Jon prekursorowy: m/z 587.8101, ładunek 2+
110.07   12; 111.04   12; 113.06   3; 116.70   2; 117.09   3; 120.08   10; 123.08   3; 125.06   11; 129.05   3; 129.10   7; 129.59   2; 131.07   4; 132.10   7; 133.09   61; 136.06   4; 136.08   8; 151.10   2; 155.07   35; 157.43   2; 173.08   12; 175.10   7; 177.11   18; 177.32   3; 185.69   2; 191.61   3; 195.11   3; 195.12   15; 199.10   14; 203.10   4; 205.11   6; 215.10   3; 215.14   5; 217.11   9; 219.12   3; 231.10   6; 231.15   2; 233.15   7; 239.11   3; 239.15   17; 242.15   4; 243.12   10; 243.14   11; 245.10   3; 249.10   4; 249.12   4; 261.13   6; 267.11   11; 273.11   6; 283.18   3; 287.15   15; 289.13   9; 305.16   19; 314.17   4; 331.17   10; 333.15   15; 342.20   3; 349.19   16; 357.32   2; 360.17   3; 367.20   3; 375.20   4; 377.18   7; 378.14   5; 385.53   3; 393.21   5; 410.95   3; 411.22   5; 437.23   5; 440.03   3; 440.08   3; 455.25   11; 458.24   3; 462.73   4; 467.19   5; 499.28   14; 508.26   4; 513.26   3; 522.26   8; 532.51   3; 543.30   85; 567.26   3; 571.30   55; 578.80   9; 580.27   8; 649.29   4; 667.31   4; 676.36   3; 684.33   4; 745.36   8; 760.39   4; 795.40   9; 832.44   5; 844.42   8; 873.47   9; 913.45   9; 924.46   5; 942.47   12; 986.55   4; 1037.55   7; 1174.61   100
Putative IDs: {"HEEALSKFTL": "99%"}
Chemical formula: C53H83N13O17; Precursor mass error: +2.3 ppm; Cleavages seen: 8 of 9; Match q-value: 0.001; Protein: Abnormal spindle-like microcephaly-associated protein (ASPM, Q8IZT6); Order not fixed by the main ion series: E3-A4
Annotated peaks: immonium H = 110.07, immonium F = 120.08, y1 = 132.10, y2-H2O = 215.14, y2 = 233.15, a2 = 239.11, b2-H2O = 249.10, b2 = 267.11, b3-H2O = 378.14, b8-H2O^2 = 462.73, b4 = 467.19, b9-H2O^2 = 513.26, b9^2 = 522.26, precursor-H2O^2 = 578.80, b5 = 580.27, b6-H2O = 649.29, b6 = 667.31, b7 = 795.40, b8-H2O = 924.46, b8 = 942.47, y9 = 1037.55, precursor = 1174.61

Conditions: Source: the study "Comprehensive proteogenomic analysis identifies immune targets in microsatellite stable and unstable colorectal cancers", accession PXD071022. This sample is of Homo sapiens origin. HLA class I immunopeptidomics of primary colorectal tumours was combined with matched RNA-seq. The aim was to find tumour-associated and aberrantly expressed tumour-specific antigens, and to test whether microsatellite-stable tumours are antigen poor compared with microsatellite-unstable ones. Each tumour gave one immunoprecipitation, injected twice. Recorded for this sample: material: primary tumor tissue (colon); clinical group: colorectal adenocarcinoma; extract: HLA class I peptides (W6/32 immunoprecipitation). Measurement was carried out with no protease digestion. Mass spectrometer used: Orbitrap Ascend.